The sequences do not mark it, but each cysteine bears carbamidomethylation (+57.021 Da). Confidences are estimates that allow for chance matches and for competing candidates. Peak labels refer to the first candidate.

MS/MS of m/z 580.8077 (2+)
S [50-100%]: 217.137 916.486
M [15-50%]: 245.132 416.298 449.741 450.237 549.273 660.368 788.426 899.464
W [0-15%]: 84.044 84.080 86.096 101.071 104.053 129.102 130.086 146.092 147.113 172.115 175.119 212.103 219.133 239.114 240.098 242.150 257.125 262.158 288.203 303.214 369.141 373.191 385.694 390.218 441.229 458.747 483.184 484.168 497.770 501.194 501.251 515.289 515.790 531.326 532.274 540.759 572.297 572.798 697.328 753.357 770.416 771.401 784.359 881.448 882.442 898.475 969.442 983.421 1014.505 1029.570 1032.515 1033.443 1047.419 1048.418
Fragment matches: 147.113 = y1 +K | 303.214 = y2 +R | 416.298 = y3 +I | 531.326 = y4 +D | 660.368 = y5 +E | 788.426 = y6 +Q | 916.486 = y7 +Q | 458.747 = y7(2+) | 1029.570 = y8 +I | 515.289 = y8(2+) | 245.132 = b2 +MI | 373.191 = b3 +Q | 501.251 = b4 +Q | 1014.505 = b8 | 129.102 = y1-18 | 130.086 = y1-17 | 770.416 = y6-18 | 771.401 = y6-17 | 898.475 = y7-18 | 899.464 = y7-17 | 449.741 = y7-18(2+) | 450.237 = y7-17(2+) | 217.137 = a2 | 572.297 = parent-17(2+) | 242.150 = internal IQ | 257.125 = internal QQ | 501.194 = internal QQED | 84.044 = imm. E-18 | 84.080 = imm. K-17 | 86.096 = imm. L/I | 101.071 = imm. Q | 104.053 = imm. M | 515.790 = y8(2+)+i
Top hit: MIQQEDIRK [confident]
Modifications: none; Calculated mass: 1159.6019 Da; Backbone bonds with an ion: 8 of 8; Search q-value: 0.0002; Observed mass: 1159.601 Da

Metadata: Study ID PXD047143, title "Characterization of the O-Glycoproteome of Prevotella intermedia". The sample was sourced from Prevotella intermedia ATCC 25611 = DSM 20706. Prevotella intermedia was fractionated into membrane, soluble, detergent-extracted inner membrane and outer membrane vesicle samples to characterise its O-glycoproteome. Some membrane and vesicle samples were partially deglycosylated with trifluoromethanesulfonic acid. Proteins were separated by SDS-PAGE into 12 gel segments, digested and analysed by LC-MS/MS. Sample details: strain: ATCC 25611. Proteins were cut into peptides with trypsin. Instrument: Orbitrap Fusion Lumos; fragmentation: HCD.